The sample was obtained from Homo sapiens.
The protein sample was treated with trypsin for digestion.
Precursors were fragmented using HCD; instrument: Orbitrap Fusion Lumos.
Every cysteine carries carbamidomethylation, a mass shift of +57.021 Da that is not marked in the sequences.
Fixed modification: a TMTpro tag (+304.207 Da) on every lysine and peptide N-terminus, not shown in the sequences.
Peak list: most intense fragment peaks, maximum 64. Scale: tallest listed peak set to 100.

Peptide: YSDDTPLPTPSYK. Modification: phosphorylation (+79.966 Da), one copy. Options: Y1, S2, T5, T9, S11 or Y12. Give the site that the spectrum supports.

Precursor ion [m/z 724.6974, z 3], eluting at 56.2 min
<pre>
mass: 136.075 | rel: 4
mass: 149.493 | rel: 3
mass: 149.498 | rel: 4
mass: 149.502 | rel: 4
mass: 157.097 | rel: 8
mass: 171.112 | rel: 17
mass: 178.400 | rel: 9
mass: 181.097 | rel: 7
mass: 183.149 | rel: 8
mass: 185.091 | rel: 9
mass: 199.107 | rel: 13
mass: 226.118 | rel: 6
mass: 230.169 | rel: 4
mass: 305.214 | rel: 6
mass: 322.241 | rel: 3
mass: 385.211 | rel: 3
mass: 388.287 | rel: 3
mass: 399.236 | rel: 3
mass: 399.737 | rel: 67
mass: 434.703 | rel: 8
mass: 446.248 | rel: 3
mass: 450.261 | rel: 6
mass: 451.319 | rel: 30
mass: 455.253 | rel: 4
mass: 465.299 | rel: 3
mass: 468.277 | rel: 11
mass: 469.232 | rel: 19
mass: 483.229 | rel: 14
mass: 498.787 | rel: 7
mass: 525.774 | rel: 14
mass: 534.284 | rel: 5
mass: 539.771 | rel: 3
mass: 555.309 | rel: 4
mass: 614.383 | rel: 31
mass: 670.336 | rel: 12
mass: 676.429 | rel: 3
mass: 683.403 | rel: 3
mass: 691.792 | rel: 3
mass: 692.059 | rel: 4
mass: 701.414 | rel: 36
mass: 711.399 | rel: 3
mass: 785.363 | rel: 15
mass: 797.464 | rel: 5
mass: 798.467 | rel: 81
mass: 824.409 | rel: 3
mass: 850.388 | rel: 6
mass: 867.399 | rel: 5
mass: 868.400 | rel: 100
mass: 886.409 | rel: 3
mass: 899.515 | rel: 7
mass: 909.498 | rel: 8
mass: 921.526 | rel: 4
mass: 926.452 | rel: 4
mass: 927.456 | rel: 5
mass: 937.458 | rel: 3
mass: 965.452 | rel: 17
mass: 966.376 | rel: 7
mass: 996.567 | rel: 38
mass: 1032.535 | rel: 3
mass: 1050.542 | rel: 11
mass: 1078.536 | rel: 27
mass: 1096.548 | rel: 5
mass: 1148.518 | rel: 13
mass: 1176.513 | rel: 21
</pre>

Ion(s) b2 at 555.309, b3 at 670.336 and b4 at 785.363: match for T5, no match for S2. A modification at T5 accounts for b1 at 468.277, b3 at 670.336 and b4 at 785.363, whereas one at Y1 does not. What is seen for y5 at 899.515, y6 at 996.567 and b7 at 1176.513 fits T5 and does not fit T9. T5 bears the modification, and the peptide is YSDDT[+79.9663]PLPTPSYK.

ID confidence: 0.99
Assigned peaks:
ion	m/z
b5-H3PO4	868.400
y4	798.467
y4²⁺	399.737
y6	996.567
y3	701.414
y2	614.383
y1	451.319
b7-H3PO4	1078.536
b7	1176.513
PT-CO internal	171.112
b6-H3PO4	965.452
b4	785.363
a7	1148.518
PT internal	199.107
b3	670.336
b1	468.277
PS internal	185.091
PS-CO internal	157.097
y5	899.515
y6²⁺	498.787
b5	966.376
PT-H2O internal	181.097
y5²⁺	450.261
tag ion	305.214
imm. Y	136.075
b2	555.309
y3-H2O	683.403